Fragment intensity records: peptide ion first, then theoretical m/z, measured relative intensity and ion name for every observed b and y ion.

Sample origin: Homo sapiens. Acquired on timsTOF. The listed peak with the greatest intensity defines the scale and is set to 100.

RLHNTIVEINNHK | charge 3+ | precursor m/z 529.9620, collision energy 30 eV
966.537:26 y8
853.453:36 y7
834.494:31 b7
754.384:47 y6
735.426:39 b6
625.342:59 y5
622.342:64 b5
521.294:70 b4
427.230:100 y7++
407.251:50 b3
398.215:85 y3
377.696:76 y6++
284.172:38 y2
270.192:49 b2

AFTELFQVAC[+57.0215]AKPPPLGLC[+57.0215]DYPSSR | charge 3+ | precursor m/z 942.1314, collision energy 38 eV
1458.705:7 y13
1366.682:3 b12
1325.638:24 b24++
1303.641:37 y23++
1264.599:12 y11
1253.117:18 y22++
1188.596:22 y21++
1167.550:11 b10
1132.054:14 y20++
1058.519:93 y19++
1054.462:4 y9
1051.034:21 b19++
1007.520:10 b9
994.490:25 y18++
971.019:26 b18++
944.956:30 y17++
936.483:3 b8
914.477:14 b17++
909.437:38 y16++
884.357:49 y7
837.414:46 b7
829.424:24 b15++
829.422:23 y15++
793.903:47 y14++
780.898:22 b14++
732.371:25 b13++
729.856:100 y13++
724.326:21 y6
709.356:42 b6
681.330:32 y12++
632.803:44 y11++
609.299:23 y5
562.287:19 b5
449.203:65 b4
446.236:31 y4
320.160:15 b3

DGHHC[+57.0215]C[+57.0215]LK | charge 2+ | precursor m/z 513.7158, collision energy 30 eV
880.319:51 b7
767.235:68 b6
717.317:100 y5
607.204:69 b5
580.258:74 y4
447.173:63 b4
420.228:94 y3

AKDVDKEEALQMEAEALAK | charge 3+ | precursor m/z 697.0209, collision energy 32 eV
1227.622:44 b11
1174.614:61 y11
1099.563:60 b10
990.492:52 y9
986.479:48 b9
945.462:85 y17++
936.456:58 b17++
915.442:100 b8
887.948:66 y16++
879.914:50 b16++
862.434:46 y8
844.396:42 b15++
744.356:60 b13++
731.393:96 y7
679.835:79 b12++
657.357:32 b6
614.314:84 b11++
602.351:31 y6
552.292:67 y10++
550.285:68 b10++
531.314:49 y5
529.262:73 b5
414.235:26 b4
315.166:62 b3

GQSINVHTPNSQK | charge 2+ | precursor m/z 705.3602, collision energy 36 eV
1224.633:55 y11
1135.549:47 b11
1024.517:59 y9
910.474:29 y8
837.421:62 b8
811.406:73 y7
736.374:100 b7
674.347:78 y6
599.315:52 b6
573.299:49 y5
386.203:74 b4

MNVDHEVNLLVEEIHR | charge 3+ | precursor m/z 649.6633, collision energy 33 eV
1393.678:35 b12
1165.567:48 b10
1052.483:48 b9
939.399:16 b8
895.500:27 y7
818.406:31 b14++
782.416:100 y6
744.402:46 y12++
726.288:27 b6
683.347:51 y5
675.872:29 y11++
597.245:40 b5
583.287:70 b10++
554.305:46 y4
526.745:44 b9++
470.203:42 b8++
425.262:64 y3
345.159:37 b3

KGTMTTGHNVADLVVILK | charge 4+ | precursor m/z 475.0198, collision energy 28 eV
814.388:17 b8
799.529:20 y7
684.502:47 y6
677.329:14 b7
607.285:44 b12++
571.418:19 y5
549.772:86 b11++
519.260:60 b5
514.253:79 b10++
472.349:18 y4
464.719:100 b9++
418.212:36 b4
373.281:86 y3
260.197:63 y2

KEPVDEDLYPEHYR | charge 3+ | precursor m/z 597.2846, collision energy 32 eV
1336.580:12 y10
1221.553:21 y9
977.484:16 y7
926.447:35 b8
864.400:29 y6
813.362:35 b7
766.854:28 y12++
718.328:36 y11++
701.337:100 y5
698.336:41 b6
611.280:30 y9++
604.284:30 y4
569.293:61 b5
545.259:26 b9++
489.246:31 y7++
475.241:26 y3
454.266:18 b4
432.704:28 y6++
407.185:14 b7++
351.172:36 y5++
338.182:21 y2
258.145:4 b2

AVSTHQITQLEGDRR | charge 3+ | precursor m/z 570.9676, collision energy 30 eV
873.454:8 y7
838.442:21 b8
820.429:24 y14++
770.895:100 y13++
768.892:27 b14++
737.394:17 b7
727.379:53 y12++
676.855:44 y11++
632.311:4 y5
608.326:35 y10++
544.296:40 y9++
496.251:15 b5
331.220:41 y2
175.119:43 y1

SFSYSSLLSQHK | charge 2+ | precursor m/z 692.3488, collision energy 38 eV
1149.590:60 y10
1062.558:44 y9
972.467:10 b9
899.495:100 y8
812.462:80 y7
725.430:62 y6
612.346:80 y5
499.262:49 y4
412.230:56 y3
322.140:44 b3
235.108:64 b2